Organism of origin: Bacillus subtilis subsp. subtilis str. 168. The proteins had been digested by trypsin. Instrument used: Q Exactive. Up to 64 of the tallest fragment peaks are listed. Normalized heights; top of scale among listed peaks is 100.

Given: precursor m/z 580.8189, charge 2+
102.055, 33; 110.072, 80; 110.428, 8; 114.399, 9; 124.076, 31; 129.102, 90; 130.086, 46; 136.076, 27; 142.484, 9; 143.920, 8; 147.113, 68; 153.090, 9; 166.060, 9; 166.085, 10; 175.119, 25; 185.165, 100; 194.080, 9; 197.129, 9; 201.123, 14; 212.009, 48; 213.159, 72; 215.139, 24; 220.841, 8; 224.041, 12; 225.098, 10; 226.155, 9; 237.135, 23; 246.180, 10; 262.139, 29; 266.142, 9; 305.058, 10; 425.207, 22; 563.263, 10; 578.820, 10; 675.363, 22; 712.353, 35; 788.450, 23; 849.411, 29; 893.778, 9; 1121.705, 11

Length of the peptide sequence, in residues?
The peptide is 10 residues long.

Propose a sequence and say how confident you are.
VLVHSSIYDK 0.99

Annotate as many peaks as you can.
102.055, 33 ?; 110.072, 80 imm(H); 110.428, 8 ?; 114.399, 9 ?; 124.076, 31 ?; 129.102, 90 y(1)-H2O; 130.086, 46 y(1)-NH3; 136.076, 27 imm(Y); 142.484, 9 ?; 143.920, 8 ?; 147.113, 68 y(1); 153.090, 9 ?; 166.060, 9 ?; 166.085, 10 ?; 175.119, 25 ?; 185.165, 100 a(2); 194.080, 9 ?; 197.129, 9 ?; 201.123, 14 internal SI; 212.009, 48 ?; 213.159, 72 b(2); 215.139, 24 ?; 220.841, 8 ?; 224.041, 12 ?; 225.098, 10 internal HS; 226.155, 9 ?; 237.135, 23 internal VH; 246.180, 10 ?; 262.139, 29 y(2); 266.142, 9 ?; 305.058, 10 ?; 425.207, 22 y(3); 563.263, 10 ?; 578.820, 10 ?; 675.363, 22 ?; 712.353, 35 y(6); 788.450, 23 ?; 849.411, 29 y(7); 893.778, 9 ?; 1121.705, 11 ?